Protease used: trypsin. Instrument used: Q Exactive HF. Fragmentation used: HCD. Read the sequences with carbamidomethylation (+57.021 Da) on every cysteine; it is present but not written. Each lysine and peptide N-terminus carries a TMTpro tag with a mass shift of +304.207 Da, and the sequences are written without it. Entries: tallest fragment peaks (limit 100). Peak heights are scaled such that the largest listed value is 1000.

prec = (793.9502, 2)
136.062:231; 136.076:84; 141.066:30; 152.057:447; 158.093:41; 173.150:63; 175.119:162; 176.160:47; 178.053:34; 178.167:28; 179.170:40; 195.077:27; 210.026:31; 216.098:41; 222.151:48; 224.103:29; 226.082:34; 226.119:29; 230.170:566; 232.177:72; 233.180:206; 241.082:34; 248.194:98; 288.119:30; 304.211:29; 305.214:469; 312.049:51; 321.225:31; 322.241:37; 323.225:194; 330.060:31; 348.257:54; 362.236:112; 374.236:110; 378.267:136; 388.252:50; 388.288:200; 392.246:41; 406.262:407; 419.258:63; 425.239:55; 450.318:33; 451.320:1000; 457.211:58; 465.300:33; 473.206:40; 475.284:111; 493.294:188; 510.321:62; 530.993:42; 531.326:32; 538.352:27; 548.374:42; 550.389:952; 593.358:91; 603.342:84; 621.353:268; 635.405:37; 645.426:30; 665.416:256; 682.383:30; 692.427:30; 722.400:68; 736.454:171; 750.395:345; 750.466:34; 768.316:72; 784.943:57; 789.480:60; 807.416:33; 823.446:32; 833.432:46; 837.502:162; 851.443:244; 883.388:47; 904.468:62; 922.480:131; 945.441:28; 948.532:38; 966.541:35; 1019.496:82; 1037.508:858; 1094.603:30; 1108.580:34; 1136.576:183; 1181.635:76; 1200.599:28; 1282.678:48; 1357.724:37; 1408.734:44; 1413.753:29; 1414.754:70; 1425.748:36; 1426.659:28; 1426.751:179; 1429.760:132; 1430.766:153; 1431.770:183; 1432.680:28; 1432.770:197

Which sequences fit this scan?
  TSQETADVK	secure

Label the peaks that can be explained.
216.098 (internal SQ), 288.119 (internal TAD), 305.214 (cleaved tag), 378.267 (a1), 406.262 (b1), 419.258 (y5 2+), 451.320 (y1), 465.300 (a2), 475.284 (b2-H2O), 493.294 (b2), 550.389 (y2), 593.358 (a3), 603.342 (b3-H2O), 621.353 (b3), 665.416 (y3), 722.400 (a4), 736.454 (y4), 750.395 (b4), 784.943 (parent-H2O 2+), 823.446 (a5), 833.432 (b5-H2O), 837.502 (y5), 851.443 (b5), 904.468 (b6-H2O), 922.480 (b6), 948.532 (y6-H2O), 966.541 (y6), 1019.496 (b7-H2O), 1037.508 (b7), 1094.603 (y7), 1108.580 (a8), 1136.576 (b8), 1181.635 (y8)

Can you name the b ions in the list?
b1, b2, b3, b4, b5, b6, b7 and b8.

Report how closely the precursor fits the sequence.
+3.1 ppm, based on a calculated m/z of 793.9477.

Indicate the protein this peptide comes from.
Nuclear pore complex protein Nup93 (Nup93, Q8BJ71), residues 51 to 59.

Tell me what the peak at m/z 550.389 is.
Ion: y2. m/z: 550.389. Corresponds to the last 2 residues (VK), charge 1+.